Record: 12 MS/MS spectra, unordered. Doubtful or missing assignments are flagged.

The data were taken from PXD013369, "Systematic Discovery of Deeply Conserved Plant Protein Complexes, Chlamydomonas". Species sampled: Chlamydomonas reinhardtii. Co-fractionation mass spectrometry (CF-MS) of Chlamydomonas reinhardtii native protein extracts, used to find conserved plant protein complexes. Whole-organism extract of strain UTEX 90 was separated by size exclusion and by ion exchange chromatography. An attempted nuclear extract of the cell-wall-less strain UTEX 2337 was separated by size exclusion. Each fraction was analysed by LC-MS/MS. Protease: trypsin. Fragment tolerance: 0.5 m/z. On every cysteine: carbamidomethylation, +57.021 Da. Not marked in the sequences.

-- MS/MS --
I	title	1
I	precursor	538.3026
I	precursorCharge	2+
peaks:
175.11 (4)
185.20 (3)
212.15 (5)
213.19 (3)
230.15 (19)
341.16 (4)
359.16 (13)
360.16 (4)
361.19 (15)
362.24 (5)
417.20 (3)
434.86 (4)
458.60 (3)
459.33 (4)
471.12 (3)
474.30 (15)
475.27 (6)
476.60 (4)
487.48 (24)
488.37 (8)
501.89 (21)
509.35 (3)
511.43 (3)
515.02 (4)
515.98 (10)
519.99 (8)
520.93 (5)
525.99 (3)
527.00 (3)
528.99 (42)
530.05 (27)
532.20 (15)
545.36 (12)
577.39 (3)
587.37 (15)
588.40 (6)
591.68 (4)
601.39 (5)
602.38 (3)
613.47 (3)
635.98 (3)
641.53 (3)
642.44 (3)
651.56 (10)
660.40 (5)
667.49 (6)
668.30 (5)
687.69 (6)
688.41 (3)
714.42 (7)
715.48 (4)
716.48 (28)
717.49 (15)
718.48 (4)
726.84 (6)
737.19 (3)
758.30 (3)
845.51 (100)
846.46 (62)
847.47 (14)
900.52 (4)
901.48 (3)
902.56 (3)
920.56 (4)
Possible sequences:
1. TKEELLWR selected as M+1 | confident
Protein's organism: Chlamydomonas reinhardtii
Residues the ladder does not order: none
Assignments: 175.11: y1+; 361.19: y2+; 474.30: y3+; 587.37: y4+; 716.48: y5+; 845.51: y6+; 487.48: y7++; 230.15: b2+; 359.16: b3+; 601.39: b5+; 714.42: b6+; 900.52: b7+; 212.15: b2-H2O+; 341.16: b3-H2O+; 528.99: precursor-H2O++; 360.16: b3+ 13C; 362.24: y2+ 13C; 475.27: y3+ 13C; 588.40: y4+ 13C; 715.48: b6+ 13C; 717.49: y5+ 13C; 846.46: y6+ 13C; 901.48: b7+ 13C

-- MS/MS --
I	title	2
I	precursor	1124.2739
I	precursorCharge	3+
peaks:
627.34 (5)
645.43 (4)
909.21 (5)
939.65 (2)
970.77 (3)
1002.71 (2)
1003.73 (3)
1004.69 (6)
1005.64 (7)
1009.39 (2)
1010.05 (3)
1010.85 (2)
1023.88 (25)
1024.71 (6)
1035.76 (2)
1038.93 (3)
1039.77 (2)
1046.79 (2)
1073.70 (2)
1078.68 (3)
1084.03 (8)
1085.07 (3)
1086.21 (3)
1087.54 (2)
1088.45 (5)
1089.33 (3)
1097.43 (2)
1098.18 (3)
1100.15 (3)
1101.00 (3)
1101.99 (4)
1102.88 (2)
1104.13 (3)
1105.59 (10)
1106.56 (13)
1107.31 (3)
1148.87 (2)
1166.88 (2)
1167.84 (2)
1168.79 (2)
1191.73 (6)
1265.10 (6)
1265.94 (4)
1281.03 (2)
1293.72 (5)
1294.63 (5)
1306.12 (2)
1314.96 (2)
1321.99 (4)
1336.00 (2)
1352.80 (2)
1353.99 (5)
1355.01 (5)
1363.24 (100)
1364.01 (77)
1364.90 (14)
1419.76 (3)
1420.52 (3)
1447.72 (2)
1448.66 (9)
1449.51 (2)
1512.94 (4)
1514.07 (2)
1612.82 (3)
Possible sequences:
1. EVTEHLAAIASN[Deamidated]VAQLAGLEWQVQTSYLSLK | unlikely
2. EVTEHLAAIASNVAQLAGLEWQVQTSYLSLK selected as M+1 | unlikely
3. EVTEHLAAIASNVAQ[Deamidated]LAGLEWQVQTSYLSLK | unlikely
4. EVTEHLAAIASNVAQLAGLEWQ[Deamidated]VQTSYLSLK | unlikely
Assignments under the best match: 939.65: y8+; 1352.80: y11+; 1448.66: y27-NH3++; 1105.59: b11-NH3+

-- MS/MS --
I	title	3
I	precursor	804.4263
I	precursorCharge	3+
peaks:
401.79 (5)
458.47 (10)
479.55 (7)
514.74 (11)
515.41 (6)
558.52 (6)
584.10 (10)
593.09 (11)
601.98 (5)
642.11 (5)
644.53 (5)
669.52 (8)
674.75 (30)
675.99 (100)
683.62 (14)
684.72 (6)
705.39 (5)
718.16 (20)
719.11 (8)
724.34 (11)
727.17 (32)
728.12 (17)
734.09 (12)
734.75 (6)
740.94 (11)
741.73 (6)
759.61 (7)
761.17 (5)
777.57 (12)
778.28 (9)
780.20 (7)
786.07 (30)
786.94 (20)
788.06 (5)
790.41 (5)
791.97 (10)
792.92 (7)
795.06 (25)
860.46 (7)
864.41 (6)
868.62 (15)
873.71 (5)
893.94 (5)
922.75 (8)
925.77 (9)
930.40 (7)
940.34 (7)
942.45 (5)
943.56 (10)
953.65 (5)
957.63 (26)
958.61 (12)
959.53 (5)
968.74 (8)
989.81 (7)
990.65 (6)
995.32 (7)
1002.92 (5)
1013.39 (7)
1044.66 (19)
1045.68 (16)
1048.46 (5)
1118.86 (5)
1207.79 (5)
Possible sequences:
1. ARHPENPIISSYSPESLVSAVR selected as M+2 | confident
Protein's organism: Chlamydomonas reinhardtii
Residues the ladder does not order: A1-N6, P7-I8, E15-S16, L17-R22
Assignments: 644.53: y6+; 860.46: y8+; 957.63: y9+; 1044.66: y10+; 1207.79: y11+; 705.39: b6+; 458.47: b8++; 514.74: b9++; 601.98: b11++; 683.62: b12++; 727.17: b13++; 593.09: b11-H2O++; 958.61: y9+ 13C; 1045.68: y10+ 13C

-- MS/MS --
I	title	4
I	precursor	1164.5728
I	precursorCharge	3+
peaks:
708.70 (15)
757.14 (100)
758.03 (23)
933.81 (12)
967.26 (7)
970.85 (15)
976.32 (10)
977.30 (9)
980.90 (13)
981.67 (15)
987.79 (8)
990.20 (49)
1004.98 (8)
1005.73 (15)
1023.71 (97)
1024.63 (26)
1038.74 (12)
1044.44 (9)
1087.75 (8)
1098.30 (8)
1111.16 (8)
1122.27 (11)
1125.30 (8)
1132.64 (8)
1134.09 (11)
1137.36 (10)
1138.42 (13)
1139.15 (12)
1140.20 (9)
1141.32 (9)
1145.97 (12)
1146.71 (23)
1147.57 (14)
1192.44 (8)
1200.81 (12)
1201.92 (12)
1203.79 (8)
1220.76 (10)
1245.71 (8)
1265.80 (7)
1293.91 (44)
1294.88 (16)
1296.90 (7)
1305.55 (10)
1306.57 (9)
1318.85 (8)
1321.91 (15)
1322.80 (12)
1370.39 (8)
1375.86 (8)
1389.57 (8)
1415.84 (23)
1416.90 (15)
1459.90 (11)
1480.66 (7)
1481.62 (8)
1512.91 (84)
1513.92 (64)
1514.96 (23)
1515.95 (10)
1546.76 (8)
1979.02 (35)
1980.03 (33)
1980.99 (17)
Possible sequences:
1. WSDYTVEFHFPEPTELPPPLMQLIDVDFK selected as M+1 | probable
Protein's organism: Chlamydomonas reinhardtii
Residues the ladder does not order: W1-V6, F8-E15, P19-L20, M21-Q22, L23-K29
Assignments: 1318.85: y11+; 1415.84: y12+; 708.70: y12++; 1512.91: y13+; 757.14: y13++; 1305.55: y22++; 1370.39: y23++; 933.81: b15++; 1979.02: b16+; 990.20: b16++; 1038.74: b17++; 1192.44: b20++; 1321.91: b22++; 1203.79: y10-H2O+; 1296.90: y22-H2O++; 980.90: y25+++ or b16-H2O++; 1416.90: y12+ 13C; 1513.92: y13+ 13C; 1980.03: b16+ 13C

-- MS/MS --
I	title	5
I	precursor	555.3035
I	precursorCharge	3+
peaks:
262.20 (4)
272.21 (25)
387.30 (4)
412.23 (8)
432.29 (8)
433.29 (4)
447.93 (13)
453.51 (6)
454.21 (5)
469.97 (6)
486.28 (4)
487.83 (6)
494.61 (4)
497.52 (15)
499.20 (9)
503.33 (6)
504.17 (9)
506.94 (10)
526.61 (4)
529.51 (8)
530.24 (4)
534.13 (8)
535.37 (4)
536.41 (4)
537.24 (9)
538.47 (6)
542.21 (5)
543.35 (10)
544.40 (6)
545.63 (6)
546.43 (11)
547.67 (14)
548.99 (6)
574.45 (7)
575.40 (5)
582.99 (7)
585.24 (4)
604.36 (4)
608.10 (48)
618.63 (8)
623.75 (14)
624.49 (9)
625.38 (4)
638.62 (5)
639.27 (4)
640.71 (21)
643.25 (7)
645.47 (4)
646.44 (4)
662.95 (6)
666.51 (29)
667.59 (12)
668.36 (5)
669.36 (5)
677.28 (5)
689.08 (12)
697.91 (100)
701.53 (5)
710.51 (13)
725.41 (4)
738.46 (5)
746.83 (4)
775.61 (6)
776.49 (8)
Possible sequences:
1. GRDAVPETVDHVLVR selected as M+1 | likely
Assignments: 387.30: y3+; 486.28: y4+; 738.46: y6+; 534.13: y9++; 499.20: b5+

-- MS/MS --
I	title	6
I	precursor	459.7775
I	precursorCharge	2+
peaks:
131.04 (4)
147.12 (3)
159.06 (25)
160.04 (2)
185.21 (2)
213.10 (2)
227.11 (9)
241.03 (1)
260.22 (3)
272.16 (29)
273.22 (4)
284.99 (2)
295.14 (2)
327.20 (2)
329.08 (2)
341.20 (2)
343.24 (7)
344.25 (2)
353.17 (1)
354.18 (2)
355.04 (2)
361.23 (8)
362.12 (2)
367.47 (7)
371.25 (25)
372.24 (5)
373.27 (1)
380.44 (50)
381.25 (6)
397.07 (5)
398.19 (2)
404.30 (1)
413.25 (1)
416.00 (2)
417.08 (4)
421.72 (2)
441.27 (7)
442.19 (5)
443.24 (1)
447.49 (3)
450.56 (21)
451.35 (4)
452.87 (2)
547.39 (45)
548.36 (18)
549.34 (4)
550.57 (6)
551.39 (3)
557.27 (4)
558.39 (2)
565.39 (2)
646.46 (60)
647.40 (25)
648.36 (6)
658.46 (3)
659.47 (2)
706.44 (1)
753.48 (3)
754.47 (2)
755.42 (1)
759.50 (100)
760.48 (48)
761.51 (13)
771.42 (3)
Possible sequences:
1. SALVWTIK selected as M+1 | confident
Protein's organism: Chlamydomonas reinhardtii
Residues the ladder does not order: S1-A2
Assignments: 147.12: y1+; 260.22: y2+; 361.23: y3+; 547.39: y4+; 646.46: y5+; 759.50: y6+; 380.44: y6++; 272.16: b3+; 371.25: b4+; 557.27: b5+; 658.46: b6+; 771.42: b7+; 753.48: b7-H2O+; 131.04: a2+; 450.56: precursor-H2O++; 362.12: y3+ 13C; 372.24: b4+ 13C; 548.36: y4+ 13C; 647.40: y5+ 13C; 754.47: b7-H2O+ 13C; 760.48: y6+ 13C

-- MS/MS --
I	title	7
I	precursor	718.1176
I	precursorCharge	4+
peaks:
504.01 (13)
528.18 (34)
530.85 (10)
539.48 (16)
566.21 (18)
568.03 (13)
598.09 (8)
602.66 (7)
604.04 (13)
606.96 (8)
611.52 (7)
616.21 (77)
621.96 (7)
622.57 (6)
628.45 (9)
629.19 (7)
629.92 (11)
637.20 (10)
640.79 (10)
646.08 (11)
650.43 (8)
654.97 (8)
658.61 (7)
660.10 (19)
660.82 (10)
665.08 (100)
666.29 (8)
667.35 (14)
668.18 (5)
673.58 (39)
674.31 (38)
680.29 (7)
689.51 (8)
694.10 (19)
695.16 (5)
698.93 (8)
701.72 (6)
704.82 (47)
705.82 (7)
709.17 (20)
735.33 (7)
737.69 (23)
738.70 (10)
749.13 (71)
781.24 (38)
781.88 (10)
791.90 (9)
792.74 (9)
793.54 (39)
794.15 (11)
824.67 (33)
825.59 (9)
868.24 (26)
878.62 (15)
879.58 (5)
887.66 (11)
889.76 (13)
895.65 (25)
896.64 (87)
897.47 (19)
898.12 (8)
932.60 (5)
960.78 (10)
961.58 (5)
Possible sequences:
1. ALANKPAPDAGAGSSSSSSGAGAGGSKPAPSKK selected as M+1 | probable
Protein's organism: Chlamydomonas reinhardtii
Residues the ladder does not order: A1-D9, S18-K33
Assignments: 694.10: y16++; 737.69: y17++; 781.24: y18++; 824.67: y19++; 868.24: y20++; 896.64: y21++; 960.78: y23++; 878.62: b9+; 504.01: b11++; 539.48: b12++; 568.03: b13++; 654.97: b15++; 879.58: b9+ 13C

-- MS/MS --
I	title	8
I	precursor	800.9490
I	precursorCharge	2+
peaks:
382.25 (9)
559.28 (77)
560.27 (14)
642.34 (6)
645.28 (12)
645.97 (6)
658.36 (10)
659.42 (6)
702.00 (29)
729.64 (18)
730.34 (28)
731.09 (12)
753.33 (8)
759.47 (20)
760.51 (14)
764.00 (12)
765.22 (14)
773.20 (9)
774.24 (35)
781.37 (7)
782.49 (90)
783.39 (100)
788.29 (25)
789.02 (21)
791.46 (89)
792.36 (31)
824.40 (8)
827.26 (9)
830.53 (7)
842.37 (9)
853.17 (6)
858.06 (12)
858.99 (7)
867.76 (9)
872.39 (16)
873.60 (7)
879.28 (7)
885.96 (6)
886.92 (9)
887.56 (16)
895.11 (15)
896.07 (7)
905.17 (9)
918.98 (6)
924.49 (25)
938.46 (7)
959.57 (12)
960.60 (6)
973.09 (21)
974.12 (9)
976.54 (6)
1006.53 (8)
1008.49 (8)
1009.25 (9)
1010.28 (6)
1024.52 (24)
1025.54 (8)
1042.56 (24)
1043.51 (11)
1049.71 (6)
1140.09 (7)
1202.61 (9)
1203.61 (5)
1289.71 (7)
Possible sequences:
1. VVLSN[Deamidated]GASITVPSSLR | probable
Protein's organism: Chlamydomonas reinhardtii
Residues the ladder does not order: N5-A7, P12-R16
Assignments: 559.28: y5+; 658.36: y6+; 759.47: y7+; 872.39: y8+; 959.57: y9+; 1202.61: y12+; 1289.71: y13+; 645.28: y13++; 702.00: y14++; 642.34: b7+; 842.37: b9+; 1042.56: b11+; 382.25: b4-NH3+; 824.40: b9-H2O+; 1024.52: b11-H2O+; 791.46: precursor-H2O++; 560.27: y5+ 13C; 659.42: y6+ 13C; 960.60: y9+ 13C; 1043.51: b11+ 13C; 1203.61: y12+ 13C

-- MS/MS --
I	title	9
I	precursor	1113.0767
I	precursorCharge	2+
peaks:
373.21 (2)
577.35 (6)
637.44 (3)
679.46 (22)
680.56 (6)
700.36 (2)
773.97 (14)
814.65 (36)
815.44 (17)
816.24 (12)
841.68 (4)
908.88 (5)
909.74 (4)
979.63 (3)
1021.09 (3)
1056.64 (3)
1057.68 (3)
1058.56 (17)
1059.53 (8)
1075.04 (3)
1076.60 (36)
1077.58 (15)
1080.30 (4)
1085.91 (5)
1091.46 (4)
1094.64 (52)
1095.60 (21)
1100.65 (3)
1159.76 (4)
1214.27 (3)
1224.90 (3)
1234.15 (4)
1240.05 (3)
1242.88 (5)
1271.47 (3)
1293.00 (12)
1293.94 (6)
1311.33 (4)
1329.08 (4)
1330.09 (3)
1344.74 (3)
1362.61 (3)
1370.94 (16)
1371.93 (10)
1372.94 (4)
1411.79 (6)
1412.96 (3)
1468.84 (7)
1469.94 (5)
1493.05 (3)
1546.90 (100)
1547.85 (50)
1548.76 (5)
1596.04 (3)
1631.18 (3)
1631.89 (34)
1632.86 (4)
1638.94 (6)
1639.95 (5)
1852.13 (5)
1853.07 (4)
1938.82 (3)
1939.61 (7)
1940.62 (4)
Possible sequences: unidentified

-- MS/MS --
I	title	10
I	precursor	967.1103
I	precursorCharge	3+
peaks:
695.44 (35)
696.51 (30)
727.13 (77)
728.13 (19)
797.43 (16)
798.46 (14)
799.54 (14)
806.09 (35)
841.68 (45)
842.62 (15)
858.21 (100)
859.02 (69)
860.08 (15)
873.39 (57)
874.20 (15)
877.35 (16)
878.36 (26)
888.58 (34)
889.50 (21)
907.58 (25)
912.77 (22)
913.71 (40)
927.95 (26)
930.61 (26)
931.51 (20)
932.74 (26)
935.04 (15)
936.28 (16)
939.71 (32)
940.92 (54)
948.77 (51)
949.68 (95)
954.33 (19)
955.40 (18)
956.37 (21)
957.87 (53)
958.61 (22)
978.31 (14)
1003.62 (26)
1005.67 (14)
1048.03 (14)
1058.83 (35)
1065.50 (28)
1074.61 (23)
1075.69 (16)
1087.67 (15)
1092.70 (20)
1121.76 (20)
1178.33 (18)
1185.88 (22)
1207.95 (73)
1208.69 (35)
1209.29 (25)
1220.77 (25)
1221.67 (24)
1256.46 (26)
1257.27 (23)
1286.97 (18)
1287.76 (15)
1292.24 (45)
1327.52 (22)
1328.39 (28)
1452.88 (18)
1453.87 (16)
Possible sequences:
1. HAGTAASDLDELEAVMAAAADGDGEAAAAAR selected as M+1 | possible
Assignments: 888.58: y10+; 1003.62: y11+; 1074.61: y12+; 948.77: b20++; 1220.77: b26++; 1256.46: b27++; 1327.52: b29++; 939.71: b10+ or b20-H2O++; 889.50: y10+ 13C; 1075.69: y12+ 13C

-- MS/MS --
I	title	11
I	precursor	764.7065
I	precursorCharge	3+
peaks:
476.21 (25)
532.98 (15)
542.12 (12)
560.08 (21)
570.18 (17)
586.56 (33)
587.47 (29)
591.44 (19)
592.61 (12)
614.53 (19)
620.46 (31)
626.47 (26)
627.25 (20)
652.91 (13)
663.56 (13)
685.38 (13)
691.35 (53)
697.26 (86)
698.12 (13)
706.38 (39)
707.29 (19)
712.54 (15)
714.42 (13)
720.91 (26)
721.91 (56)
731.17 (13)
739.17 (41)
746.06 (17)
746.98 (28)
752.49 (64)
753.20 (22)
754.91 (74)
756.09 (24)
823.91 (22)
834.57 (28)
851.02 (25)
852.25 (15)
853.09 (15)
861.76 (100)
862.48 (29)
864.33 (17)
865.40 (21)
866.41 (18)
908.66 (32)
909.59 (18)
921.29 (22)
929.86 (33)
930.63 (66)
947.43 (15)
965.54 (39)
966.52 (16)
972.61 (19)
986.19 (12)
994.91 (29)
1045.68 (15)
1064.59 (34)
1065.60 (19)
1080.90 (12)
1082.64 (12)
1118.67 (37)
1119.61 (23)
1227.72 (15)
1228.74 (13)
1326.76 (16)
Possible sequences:
1. MATEHGEITSAVVMKDDKGGSK selected as M+1 | confident
Residues the ladder does not order: T3-E4, G6-V12, G19-K22
Assignments: 476.21: y5+; 591.44: y6+; 706.38: y7+; 834.57: y8+; 965.54: y9+; 1064.59: y10+; 532.98: y10++; 861.76: y17++; 929.86: y18++; 620.46: y18+++; 697.26: y20+++; 1080.90: y21++; 570.18: b5+; 1227.72: b12+; 614.53: b12++; 1326.76: b13+; 851.02: b16++; 908.66: b17++; 972.61: b18++; 707.29: y7+ 13C; 966.52: y9+ 13C; 1065.60: y10+ 13C; 1228.74: b12+ 13C

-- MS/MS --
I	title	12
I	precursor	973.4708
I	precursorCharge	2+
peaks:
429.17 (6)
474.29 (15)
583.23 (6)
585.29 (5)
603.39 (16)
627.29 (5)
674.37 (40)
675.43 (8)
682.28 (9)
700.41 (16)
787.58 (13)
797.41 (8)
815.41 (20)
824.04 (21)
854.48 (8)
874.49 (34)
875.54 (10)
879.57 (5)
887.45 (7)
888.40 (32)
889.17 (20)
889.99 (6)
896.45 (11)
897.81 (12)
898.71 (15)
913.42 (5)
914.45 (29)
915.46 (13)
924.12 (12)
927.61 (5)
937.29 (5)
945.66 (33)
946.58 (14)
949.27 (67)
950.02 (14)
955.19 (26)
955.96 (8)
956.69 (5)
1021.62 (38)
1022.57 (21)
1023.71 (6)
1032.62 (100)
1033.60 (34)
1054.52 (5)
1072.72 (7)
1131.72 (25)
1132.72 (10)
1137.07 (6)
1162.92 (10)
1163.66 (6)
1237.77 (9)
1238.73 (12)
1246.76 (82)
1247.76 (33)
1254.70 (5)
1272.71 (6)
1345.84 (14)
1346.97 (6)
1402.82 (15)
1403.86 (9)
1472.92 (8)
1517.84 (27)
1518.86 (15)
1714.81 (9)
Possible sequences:
1. VAEEN[Deamidated]GVDVSASIAELEGR | probable
Protein's organism: Chlamydomonas reinhardtii
Residues the ladder does not order: L16-E17, G18-R19
Assignments: 474.29: y4+; 603.39: y5+; 674.37: y6+; 787.58: y7+; 874.49: y8+; 945.66: y9+; 1032.62: y10+; 1131.72: y11+; 1246.76: y12+; 1345.84: y13+; 1402.82: y14+; 1517.84: y15+; 824.04: y16++; 888.40: y17++; 924.12: y18++; 429.17: b4+; 700.41: b7+; 815.41: b8+; 914.45: b9+; 1072.72: b11+; 1272.71: b13+; 1472.92: b15+; 1714.81: b17+; 585.29: y5-H2O+; 927.61: y9-H2O+; 879.57: y17-H2O++; 583.23: b6-H2O+; 682.28: b7-H2O+; 797.41: b8-H2O+; 896.45: b9-H2O+; 1054.52: b11-H2O+; 1254.70: b13-H2O+; 675.43: y6+ 13C; 875.54: y8+ 13C; 915.46: b9+ 13C; 946.58: y9+ 13C; 1033.60: y10+ 13C; 1132.72: y11+ 13C; 1247.76: y12+ 13C; 1346.97: y13+ 13C; 1403.86: y14+ 13C; 1518.86: y15+ 13C